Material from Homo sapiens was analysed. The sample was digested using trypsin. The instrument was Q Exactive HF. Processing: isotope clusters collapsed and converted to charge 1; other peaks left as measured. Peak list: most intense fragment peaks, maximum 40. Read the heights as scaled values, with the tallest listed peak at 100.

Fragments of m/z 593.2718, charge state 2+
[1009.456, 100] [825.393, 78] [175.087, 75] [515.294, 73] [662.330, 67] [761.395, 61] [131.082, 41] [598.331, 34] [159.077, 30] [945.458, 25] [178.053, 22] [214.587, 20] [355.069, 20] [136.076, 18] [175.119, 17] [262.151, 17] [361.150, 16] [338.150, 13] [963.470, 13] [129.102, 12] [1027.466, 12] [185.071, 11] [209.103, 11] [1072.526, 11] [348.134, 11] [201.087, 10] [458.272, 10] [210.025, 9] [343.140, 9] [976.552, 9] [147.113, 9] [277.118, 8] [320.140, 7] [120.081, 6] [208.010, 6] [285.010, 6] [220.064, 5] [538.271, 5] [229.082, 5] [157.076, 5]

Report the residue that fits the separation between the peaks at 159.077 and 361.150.
The distance between the peaks is 202.073, which fits the residue mass of tryptophan (W) with oxidation, 202.074.

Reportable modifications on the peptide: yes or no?
Yes, it carries oxidation on W3 and oxidation on M5.

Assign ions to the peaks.
175.119,y1
262.151,y2
458.272,y4
515.294,y5
662.330,y6
825.393,y7
1027.466,y8
159.077,b2
361.150,b3
598.331,y6-CH4SO
761.395,y7-CH4SO
963.470,y8-CH4SO
1009.456,y8-H2O
343.140,b3-H2O
131.082,a2
136.076,Imm-Y

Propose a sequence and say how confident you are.
SAW(+15.99)YM(+15.99)GPVSR
How sure: good